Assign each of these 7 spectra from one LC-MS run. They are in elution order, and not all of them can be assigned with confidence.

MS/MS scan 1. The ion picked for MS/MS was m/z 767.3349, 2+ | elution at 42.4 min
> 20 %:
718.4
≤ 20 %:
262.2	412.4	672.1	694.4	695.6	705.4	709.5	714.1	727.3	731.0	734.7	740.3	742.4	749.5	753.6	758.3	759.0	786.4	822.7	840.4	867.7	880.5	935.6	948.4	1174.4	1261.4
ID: (+229.16)-SLGS(+79.97)GESESESR
Match probability: 45%
Other candidates: (+229.16)-S(+79.97)LGSGESESESR, probability 35%
The peaks do not settle the modification site.
Fragment annotation (top candidate):
mz,ion
262.2,y2
694.4,y6
840.4,b6
742.4,b6-H3PO4
718.4,parent-H3PO4^2+
758.3,parent-H2O^2+

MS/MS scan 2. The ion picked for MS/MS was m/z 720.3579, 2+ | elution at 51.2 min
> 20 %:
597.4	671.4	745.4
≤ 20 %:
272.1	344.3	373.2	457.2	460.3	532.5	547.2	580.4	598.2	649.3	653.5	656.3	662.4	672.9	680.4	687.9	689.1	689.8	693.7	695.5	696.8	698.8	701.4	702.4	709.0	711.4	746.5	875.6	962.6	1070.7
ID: (+229.16)-NLGT(+79.97)PTSSTPR
Match probability: 99%
Other candidates: -
Mods: a TMT 6/10/11-plex tag on the N-terminus and phosphorylation on T4
Bond coverage: 2 of 10
Fragment annotation:
mz,ion
547.2,y5
745.4,y7
695.5,b4
597.4,b4-H3PO4
1070.7,b9-H3PO4
671.4,parent-H3PO4^2+
711.4,parent-H2O^2+
746.5,y7 isotope

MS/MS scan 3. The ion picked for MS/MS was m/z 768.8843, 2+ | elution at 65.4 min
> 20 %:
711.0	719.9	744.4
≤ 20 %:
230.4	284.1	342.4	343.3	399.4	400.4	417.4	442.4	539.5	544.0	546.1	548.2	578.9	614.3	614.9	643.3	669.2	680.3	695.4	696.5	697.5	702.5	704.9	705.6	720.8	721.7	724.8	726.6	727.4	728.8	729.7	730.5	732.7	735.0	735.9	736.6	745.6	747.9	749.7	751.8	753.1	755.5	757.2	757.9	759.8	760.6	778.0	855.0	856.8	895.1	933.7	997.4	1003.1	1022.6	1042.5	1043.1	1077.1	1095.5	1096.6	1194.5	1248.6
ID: (+229.16)-IVPSS(+79.97)PTEQGGR
Match probability: 90%
Other candidates: (+229.16)-IVPS(+79.97)SPTEQGGR, probability 10%
The peaks do not settle the modification site.
Mods: a TMT 6/10/11-plex tag on the N-terminus and phosphorylation on S5
Bond coverage: 4 of 11
Fragment annotation (top candidate):
mz,ion
417.4,y4
744.4,y7
1095.5,y10
343.3,b1
442.4,b2
997.4,y10-H3PO4
1096.6,y11-H3PO4
695.4,b5-H3PO4
719.9,parent-H3PO4^2+
696.5,b5-H3PO4 isotope
745.6,y7 isotope

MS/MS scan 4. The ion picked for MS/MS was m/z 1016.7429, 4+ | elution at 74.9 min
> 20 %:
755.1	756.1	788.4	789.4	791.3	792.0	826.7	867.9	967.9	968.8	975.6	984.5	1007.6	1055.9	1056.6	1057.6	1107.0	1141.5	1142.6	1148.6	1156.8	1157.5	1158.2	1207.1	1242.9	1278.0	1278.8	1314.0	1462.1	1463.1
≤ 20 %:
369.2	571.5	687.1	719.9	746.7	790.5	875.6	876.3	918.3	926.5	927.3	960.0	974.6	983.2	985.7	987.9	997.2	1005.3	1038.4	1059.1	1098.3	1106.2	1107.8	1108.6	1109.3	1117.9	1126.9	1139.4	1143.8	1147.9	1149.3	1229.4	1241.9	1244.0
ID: (+229.16)-AQEETPQQPEAAAAVTTPVT(+79.97)PAGHSHPETN(+0.98)SNEK(+229.16)
Match probability: 50%
Other candidates: (+229.16)-AQEETPQQPEAAAAVTTPVT(+79.97)PAGHSHPETNSN(+0.98)EK(+229.16), probability 35%
Fragment annotation (top candidate):
mz,ion
1148.6,y8
867.9,y14^2+
1056.6,y17^2+
1107.0,y18^2+
1157.5,y19^2+
1207.1,y20^2+
1242.9,y21^2+
1314.0,y23^2+
1462.1,y26^2+
788.4,b5
1141.5,b8
1005.3,b27^3+
1007.6,y17-H3PO4^2+
687.1,y10^2+ or b4
876.3,y23^3+ or b15^2+
1229.4,b23-H3PO4^2+ or y22-H3PO4^2+
1278.0,y22^2+ or b23^2+
789.4,b5 isotope
1142.6,b8 isotope

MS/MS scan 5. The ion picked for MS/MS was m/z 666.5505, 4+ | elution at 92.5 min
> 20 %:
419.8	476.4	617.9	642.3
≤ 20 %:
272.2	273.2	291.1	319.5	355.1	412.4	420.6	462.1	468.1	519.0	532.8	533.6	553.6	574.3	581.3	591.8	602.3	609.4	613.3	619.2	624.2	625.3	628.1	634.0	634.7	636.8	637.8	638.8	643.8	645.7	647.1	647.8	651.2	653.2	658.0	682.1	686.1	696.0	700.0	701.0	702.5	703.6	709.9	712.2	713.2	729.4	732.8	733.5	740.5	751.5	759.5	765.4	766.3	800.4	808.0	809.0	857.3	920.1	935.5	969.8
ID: (+229.16)-VDHGAEIITQS(+79.97)PS(+79.97)RSSVAS(+79.97)PR
Match probability: 35%
Other candidates: (+229.16)-VDHGAEIITQS(+79.97)PSRS(+79.97)SVAS(+79.97)PR, probability 30%; (+229.16)-VDHGAEIITQS(+79.97)PSRSS(+79.97)VAS(+79.97)PR, probability 15%; (+229.16)-VDHGAEIITQSPS(+79.97)RS(+79.97)SVAS(+79.97)PR, probability 5%
The peaks do not settle the modification site.
Protein: Microtubule-associated protein 2 (Map2, P20357)
Species: Mus musculus
Fragment annotation (top candidate):
mz,ion
272.2,y2
602.3,y10^2+
581.3,b3
419.8,b6^2+
476.4,b7^2+
412.4,y4-H3PO4
765.4,y7-H2O
682.1,b11-H3PO4^2+
935.5,b15-H3PO4^2+
642.3,parent-H3PO4^4+

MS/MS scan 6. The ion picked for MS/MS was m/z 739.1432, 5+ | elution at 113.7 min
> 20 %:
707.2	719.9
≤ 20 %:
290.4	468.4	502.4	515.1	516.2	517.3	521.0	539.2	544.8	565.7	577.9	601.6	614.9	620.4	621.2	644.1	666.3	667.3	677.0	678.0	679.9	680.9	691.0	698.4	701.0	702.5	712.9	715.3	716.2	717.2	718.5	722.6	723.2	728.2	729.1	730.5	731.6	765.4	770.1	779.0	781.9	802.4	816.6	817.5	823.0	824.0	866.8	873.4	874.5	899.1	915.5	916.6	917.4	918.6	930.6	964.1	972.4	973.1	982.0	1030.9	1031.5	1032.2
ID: (+229.16)-K(+229.16)AEGATLSN(+0.98)ATGAVESTSQAGDRGS(+79.97)VSS(+79.97)YDR
Match probability: 80%
Other candidates: -
Fragment annotation:
mz,ion
707.2,y5
973.1,y7
915.5,b5
816.6,b13^2+
544.8,y9-H3PO4^2+
719.9,parent-H3PO4^5+
916.6,b5 isotope

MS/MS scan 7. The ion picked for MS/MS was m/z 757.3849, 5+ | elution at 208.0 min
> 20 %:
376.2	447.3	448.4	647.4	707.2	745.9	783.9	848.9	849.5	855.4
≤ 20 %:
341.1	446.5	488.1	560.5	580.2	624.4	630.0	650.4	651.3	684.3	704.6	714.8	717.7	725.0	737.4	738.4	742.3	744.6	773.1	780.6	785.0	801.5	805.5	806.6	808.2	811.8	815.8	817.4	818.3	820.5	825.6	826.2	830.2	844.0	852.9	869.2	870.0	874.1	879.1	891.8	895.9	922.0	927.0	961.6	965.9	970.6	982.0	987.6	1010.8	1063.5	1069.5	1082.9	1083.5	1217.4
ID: (+229.16)-HLSNVSSTGSIDMVDS(+79.97)PQLATLADEVSASLAK(+229.16) as its M+1 isotope
Match probability: 30%
Other candidates: (+229.16)-HLSNVSSTGS(+79.97)IDMVDSPQLATLADEVSASLAK(+229.16) as its M+1 isotope, probability 20%; (+229.16)-HLSNVSS(+79.97)TGSIDMVDSPQLATLADEVSASLAK(+229.16) as its M+1 isotope, probability 10%; (+229.16)-HLSNVSST(+79.97)GSIDMVDSPQLATLADEVSASLAK(+229.16) as its M+1 isotope, probability 10%
The peaks do not settle the modification site.
Fragment annotation (top candidate):
mz,ion
376.2,y1
447.3,y2
560.5,y3
647.4,y4
805.5,y6
717.7,y12^2+
780.6,b5
970.6,b16^2+
1082.9,b18^2+
849.5,b6-H2O
961.6,b16-H2O^2+
1063.5,y18^2+ or y19-H3PO4^2+
448.4,y2 isotope

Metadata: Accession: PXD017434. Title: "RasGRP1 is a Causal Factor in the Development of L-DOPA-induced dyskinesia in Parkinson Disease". The sample material stems from Mus musculus. Sample details: material: striatum; treatment: L-DOPA; extract: phosphopeptide enrichment (Fe-NTA). Cleavage enzyme: trypsin. Run on Orbitrap Fusion, fragmented with CID. Fragment m/z values are accurate only to about 0.5.